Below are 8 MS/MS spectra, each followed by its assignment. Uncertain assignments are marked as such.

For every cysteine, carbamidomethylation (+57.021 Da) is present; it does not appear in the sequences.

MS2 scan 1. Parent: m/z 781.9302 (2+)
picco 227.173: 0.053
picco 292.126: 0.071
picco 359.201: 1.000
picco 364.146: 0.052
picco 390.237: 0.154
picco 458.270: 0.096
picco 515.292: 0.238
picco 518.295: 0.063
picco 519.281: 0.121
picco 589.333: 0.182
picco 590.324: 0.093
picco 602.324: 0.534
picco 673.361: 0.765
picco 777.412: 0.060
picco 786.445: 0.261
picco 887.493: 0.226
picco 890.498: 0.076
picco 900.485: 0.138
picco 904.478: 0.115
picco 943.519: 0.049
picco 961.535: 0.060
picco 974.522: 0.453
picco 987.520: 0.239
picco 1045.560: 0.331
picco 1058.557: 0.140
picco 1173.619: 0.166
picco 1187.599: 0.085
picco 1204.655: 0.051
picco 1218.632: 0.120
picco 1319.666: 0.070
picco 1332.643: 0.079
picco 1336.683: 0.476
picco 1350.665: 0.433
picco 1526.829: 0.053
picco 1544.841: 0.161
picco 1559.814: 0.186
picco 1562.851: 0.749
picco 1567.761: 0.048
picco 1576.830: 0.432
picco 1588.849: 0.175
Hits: no confident match

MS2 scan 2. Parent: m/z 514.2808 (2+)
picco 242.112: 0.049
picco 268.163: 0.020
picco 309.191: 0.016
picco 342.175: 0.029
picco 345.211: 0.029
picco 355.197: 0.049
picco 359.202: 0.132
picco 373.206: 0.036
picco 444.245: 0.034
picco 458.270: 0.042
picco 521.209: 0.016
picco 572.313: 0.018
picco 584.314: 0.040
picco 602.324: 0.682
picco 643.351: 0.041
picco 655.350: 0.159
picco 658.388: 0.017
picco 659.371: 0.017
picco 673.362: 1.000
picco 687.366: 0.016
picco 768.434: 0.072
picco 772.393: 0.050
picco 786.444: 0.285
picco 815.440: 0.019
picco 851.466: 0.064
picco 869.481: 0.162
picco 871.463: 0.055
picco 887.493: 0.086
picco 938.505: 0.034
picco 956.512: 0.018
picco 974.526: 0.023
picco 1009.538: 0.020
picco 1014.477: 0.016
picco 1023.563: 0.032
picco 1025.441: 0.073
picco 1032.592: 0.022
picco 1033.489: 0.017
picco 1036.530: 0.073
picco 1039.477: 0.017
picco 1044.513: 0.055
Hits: no confident match

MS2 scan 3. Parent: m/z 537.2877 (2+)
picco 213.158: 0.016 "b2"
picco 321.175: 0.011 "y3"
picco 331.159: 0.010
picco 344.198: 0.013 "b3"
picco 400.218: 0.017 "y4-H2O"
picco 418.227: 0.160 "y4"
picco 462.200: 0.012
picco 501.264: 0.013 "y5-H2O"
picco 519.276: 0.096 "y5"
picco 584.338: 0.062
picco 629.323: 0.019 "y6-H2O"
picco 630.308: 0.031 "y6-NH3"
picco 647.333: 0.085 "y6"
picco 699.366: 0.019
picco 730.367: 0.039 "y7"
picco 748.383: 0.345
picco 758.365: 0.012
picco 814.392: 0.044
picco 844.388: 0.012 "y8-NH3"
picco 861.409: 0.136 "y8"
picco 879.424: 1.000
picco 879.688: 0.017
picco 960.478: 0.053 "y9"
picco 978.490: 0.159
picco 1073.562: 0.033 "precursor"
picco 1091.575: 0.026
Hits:
* IVMT(-h2o)QTPSSK | high

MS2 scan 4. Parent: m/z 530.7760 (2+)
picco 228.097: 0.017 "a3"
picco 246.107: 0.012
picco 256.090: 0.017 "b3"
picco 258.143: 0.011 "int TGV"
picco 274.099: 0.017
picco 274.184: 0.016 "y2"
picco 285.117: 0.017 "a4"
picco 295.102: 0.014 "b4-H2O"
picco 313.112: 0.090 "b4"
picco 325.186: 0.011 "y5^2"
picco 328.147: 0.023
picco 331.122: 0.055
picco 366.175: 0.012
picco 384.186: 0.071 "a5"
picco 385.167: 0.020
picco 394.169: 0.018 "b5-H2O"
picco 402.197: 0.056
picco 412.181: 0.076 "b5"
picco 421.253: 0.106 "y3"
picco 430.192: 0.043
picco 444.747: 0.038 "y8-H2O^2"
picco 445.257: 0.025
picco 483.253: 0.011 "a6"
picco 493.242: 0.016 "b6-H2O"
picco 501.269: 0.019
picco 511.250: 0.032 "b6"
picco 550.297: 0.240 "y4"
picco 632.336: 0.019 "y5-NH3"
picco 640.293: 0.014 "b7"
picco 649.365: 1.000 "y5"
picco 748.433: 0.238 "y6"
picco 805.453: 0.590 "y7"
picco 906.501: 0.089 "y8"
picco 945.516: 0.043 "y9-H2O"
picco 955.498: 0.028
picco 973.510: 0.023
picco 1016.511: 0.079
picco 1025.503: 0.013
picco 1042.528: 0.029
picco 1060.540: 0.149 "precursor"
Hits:
* D(-h2o)GTGVVEFVR | low
* DGT(-h2o)GVVEFVR | very low
The doubt is over which residue is modified.

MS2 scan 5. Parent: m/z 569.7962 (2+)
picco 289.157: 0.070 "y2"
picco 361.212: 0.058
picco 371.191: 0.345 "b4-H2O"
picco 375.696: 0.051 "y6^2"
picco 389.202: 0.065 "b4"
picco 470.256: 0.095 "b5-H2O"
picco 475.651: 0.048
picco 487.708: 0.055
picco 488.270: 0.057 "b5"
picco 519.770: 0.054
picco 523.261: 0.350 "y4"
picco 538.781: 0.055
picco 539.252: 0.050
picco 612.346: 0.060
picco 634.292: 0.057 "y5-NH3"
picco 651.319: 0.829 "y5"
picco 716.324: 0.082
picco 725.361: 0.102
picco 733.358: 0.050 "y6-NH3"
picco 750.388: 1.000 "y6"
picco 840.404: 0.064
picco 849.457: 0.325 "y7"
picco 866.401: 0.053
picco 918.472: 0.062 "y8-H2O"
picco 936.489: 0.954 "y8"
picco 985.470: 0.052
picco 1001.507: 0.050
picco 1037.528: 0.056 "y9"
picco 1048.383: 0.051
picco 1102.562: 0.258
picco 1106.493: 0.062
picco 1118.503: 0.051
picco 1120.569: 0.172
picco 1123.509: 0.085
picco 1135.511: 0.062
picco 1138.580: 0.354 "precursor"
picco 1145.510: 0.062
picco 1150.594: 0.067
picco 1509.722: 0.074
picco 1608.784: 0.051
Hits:
* TTSVVQSFNR | very high

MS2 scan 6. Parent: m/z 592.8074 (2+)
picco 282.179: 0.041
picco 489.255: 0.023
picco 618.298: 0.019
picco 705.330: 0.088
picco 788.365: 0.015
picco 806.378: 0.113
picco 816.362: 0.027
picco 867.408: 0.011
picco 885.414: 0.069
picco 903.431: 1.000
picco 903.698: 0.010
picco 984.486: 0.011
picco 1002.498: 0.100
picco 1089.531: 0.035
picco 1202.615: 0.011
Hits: unknown

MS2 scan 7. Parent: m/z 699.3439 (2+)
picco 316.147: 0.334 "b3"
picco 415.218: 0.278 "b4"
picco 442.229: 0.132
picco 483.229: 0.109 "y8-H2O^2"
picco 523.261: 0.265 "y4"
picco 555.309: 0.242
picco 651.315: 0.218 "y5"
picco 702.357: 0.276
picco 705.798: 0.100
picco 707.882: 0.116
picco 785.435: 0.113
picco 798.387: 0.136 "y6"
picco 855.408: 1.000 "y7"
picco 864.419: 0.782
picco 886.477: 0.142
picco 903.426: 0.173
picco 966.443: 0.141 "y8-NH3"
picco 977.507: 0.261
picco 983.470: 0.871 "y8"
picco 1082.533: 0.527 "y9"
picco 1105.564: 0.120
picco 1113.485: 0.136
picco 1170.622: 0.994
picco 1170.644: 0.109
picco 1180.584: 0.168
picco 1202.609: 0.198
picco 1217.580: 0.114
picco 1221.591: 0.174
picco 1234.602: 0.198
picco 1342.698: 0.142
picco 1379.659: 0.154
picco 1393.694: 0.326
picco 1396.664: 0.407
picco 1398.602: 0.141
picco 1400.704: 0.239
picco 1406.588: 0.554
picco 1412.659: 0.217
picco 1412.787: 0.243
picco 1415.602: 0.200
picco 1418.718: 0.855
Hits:
* DSIVQGFQW(kyn)GTR | high

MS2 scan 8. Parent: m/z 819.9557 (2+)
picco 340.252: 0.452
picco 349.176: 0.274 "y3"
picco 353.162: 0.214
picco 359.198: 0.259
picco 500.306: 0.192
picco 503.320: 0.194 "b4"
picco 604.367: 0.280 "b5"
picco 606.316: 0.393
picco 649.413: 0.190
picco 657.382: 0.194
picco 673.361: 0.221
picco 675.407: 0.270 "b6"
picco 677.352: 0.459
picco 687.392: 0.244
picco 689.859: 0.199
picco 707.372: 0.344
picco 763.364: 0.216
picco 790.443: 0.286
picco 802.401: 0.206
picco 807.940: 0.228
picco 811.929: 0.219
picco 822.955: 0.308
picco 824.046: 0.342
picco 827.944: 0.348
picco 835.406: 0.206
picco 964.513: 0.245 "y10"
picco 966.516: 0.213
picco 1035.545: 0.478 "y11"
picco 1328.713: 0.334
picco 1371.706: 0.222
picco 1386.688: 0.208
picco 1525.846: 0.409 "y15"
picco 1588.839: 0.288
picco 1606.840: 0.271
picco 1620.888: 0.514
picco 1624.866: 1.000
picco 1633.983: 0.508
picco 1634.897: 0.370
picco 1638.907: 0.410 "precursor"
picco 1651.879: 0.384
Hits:
* LLIYTASTLASGVSSR | low

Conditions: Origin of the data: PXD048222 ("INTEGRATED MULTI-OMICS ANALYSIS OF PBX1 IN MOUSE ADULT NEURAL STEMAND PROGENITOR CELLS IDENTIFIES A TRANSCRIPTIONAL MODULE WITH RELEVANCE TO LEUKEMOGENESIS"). The material is from Mus musculus. Enzymatic digestion was performed using trypsin. Which instrument? timsTOF Pro 2. The software merged each recognised isotope cluster into one peak at charge 1.